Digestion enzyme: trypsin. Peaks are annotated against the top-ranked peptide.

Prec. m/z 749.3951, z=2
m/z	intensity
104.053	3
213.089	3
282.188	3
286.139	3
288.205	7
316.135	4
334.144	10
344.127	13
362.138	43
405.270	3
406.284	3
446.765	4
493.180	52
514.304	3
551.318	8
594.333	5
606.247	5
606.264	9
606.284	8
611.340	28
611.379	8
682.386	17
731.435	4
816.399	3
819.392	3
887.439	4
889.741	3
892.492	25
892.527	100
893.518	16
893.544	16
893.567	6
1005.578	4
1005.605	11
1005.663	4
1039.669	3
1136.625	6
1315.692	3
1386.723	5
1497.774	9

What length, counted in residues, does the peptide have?
Number of residues: 13.

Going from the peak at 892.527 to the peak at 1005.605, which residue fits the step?
Observed difference: 113.078. Matching residue: leucine or isoleucine (L/I). Residue mass: 113.084.

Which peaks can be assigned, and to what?
y2 +LR 288.205; y4 +PE 514.304; y6 +AP 682.386; y8 +PI 892.527; y8++ 446.765; y9 +L 1005.605; b3 +(ac)-TSM 362.138; b4 +M 493.180; b5 +L 606.264; b7 +PI 816.399; b8 +A 887.439; y5-NH3 594.333; b2-H2O 213.089; b3-H2O 344.127; a3 334.144; precursor 1497.774; Imm-M 104.053

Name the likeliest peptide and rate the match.
1. (ac)-TSMMLPIAPPELR	0.99

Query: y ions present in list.
y2, y4, y6, y8 and y9.

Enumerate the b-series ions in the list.
b3, b4, b5, b7 and b8.